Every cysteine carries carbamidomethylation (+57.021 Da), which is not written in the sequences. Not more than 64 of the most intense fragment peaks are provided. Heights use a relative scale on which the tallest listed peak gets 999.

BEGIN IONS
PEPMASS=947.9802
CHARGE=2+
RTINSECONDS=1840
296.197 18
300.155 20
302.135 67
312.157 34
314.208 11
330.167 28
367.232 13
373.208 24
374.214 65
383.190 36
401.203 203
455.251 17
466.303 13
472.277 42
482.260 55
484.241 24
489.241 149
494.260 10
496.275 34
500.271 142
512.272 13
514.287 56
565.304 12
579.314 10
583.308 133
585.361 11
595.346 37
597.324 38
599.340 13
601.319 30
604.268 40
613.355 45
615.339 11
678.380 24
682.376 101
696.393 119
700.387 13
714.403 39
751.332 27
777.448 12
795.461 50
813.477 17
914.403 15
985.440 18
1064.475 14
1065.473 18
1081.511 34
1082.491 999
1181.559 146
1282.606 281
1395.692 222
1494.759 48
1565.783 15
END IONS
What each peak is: 374.214 [y(3) +AQR]; 489.241 [y(4) +D]; 604.268 [y(5) +N[Deamidated]]; 751.332 [y(6) +F]; 914.403 [y(7) +Y]; 985.440 [y(8) +A]; 1082.491 [y(9) +P]; 1181.559 [y(10) +V]; 1282.606 [y(11) +T]; 1395.692 [y(12) +I]; 1494.759 [y(13) +V]; 1565.783 [y(14) +A]; 330.167 [b(3) +VTE]; 401.203 [b(4) +A]; 500.271 [b(5) +V]; 613.355 [b(6) +I]; 714.403 [b(7) +T]; 813.477 [b(8) +V]; 1064.475 [y(9)-H2O]; 1065.473 [y(9)-NH3]; 312.157 [b(3)-H2O]; 383.190 [b(4)-H2O]; 482.260 [b(5)-H2O]; 595.346 [b(6)-H2O]; 696.393 [b(7)-H2O]; 795.461 [b(8)-H2O]; 373.208 [a(4)]; 472.277 [a(5)]; 585.361 [a(6)]; 296.197 [internal VIT-H2O]; 300.155 [internal EAV]; 302.135 [internal TEA]; 314.208 [internal VIT]
Ranked matches:
  VTEAVITVPAYFN[Deamidated]DAQR | secure, 99%
Modified residues: deamidation on N13
Chemical formula: C85H131N21O28
Intensity explained: 83%
Bonds covered: 12 of 16
Organism: Myxococcus xanthus
Neutral mass: 1893.946 Da

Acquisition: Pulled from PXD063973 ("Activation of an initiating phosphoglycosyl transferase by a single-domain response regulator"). Origin (species): Myxococcus xanthus DK 1622. Sample conditions: strain: DK1622 background; material: cells. Digestion of the proteins employed trypsin. The instrument was Orbitrap Exploris 480, and the fragmentation method was HCD.